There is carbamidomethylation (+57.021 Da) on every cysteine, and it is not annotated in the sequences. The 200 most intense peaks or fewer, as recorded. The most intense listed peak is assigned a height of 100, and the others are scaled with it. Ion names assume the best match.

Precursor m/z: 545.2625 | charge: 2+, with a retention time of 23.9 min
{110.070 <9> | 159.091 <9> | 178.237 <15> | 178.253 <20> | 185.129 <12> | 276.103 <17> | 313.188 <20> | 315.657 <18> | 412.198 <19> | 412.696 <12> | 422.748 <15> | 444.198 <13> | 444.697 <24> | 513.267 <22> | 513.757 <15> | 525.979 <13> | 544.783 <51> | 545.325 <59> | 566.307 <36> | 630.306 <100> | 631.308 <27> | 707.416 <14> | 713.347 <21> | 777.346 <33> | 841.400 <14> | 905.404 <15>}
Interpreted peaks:
630.306	y5
315.657	y5 2+
777.346	y6
905.404	y7
185.129	b2
313.188	b3
566.307	y5-CH4SO
713.347	y6-CH4SO
841.400	y7-CH4SO
444.697	y7-NH3 2+
513.267	parent-CH4SO 2+
276.103	int(QM(ox))
631.308	y5 isotope
Best match: IAQM(ox)PM(ox)NPR
Confidence: probable, 90%
Other contenders: n/a
Modifications: oxidation on M4 and oxidation on M6
Formula: C44H76N14O14S2
Share of listed intensity explained: 58%
Bonds covered: 3 of 8
From protein: Transcriptional activator plp-1 (plp-1, Q94230)
Neutral mass: 1088.510 Da
Order not shown by the fragments: I1-A2, P5-R9

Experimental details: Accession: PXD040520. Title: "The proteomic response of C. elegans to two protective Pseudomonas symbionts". Derived from Caenorhabditis elegans. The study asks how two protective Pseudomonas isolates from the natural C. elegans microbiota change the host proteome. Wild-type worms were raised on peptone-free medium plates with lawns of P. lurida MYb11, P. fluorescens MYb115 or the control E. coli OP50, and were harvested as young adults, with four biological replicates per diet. Recorded for this sample: material: whole body; genotype: wild type; treatment: Escherichia coli OP50 (control); time: 12 h post L4 (young adult); medium: peptone-free medium plates. The proteins had been digested by trypsin. Tandem mass spectra were obtained on Orbitrap Fusion Lumos by means of HCD fragmentation.